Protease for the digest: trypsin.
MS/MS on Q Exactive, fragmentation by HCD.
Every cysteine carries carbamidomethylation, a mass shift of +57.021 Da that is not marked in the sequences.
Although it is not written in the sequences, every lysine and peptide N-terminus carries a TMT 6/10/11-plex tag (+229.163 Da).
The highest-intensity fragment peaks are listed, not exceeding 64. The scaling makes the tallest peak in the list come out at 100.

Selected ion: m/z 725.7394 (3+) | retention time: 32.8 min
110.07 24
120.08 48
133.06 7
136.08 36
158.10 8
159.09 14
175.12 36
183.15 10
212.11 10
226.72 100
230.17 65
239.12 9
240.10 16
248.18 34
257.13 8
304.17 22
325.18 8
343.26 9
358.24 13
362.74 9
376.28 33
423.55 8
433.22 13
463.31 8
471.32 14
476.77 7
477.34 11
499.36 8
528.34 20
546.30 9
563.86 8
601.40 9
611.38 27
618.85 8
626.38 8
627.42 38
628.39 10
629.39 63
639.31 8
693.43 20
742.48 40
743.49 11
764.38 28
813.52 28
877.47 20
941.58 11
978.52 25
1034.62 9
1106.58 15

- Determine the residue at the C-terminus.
  That is arginine (R).

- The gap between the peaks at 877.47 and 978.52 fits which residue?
  Observed difference: 101.05. Matching residue: threonine (T). Residue mass: 101.05.

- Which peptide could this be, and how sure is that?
  - QIGTLAQQQTLSMIEER [very high]

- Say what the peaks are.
  cleaved tag (230.17) | b4 (629.39) | b5 (742.48) | y1 (175.12) | b6 (813.52) | y6 (764.38) | b4-H2O (611.38) | y8 (978.52) | y2 (304.17) | b3 (528.34) | y7 (877.47) | y9 (1106.58) | b2 (471.32) | b1 (358.24) | y3 (433.22) | b5 iso1 (743.49) | b7 (941.58) | y4 (546.30) | a4 (601.40) | y1-NH3 (158.10)

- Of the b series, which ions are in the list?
  b1, b2, b3, b4, b5, b6 and b7.

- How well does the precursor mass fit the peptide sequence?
  Error in ppm: +18.2 (calculated m/z 725.7262).